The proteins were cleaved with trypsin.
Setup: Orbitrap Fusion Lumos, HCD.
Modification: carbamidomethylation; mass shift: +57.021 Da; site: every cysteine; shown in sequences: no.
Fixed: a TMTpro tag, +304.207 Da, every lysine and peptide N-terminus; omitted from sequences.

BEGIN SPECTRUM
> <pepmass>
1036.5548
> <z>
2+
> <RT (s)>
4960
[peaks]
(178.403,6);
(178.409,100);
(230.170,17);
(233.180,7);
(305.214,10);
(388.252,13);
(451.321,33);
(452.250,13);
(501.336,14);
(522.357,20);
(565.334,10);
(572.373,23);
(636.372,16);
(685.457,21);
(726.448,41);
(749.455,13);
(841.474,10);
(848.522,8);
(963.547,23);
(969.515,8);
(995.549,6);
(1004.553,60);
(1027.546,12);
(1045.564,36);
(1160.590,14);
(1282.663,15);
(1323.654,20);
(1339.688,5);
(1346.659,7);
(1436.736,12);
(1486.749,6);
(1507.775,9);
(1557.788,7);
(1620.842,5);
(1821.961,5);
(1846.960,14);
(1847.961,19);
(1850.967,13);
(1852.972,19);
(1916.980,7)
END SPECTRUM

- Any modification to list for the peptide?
  Yes. The peptide carries the following: oxidation on M1.

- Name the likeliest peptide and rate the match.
  M[+15.9949]LAIYDGFDGFAK
Probability correct: 0.99

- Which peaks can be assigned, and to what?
  451.321 -> y1, 522.357 -> y2, 726.448 -> y4, 841.474 -> y5, 1045.564 -> y7, 1160.590 -> y8, 1323.654 -> y9, 1436.736 -> y10, 1507.775 -> y11, 452.250 -> b1, 565.334 -> b2, 636.372 -> b3, 749.455 -> b4, 1027.546 -> b6, 1346.659 -> b9, 501.336 -> b2-CH4SO, 572.373 -> b3-CH4SO, 685.457 -> b4-CH4SO, 848.522 -> b5-CH4SO, 963.547 -> b6-CH4SO, 1282.663 -> b9-CH4SO, 1339.688 -> b10-CH4SO, 1486.749 -> b11-CH4SO, 1557.788 -> b12-CH4SO, 1004.553 -> precursor-CH4SO²⁺, 305.214 -> tag ion

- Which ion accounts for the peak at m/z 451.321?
  The ion observed at m/z 451.321 is y1. It represents the last residue (K), charge 1+.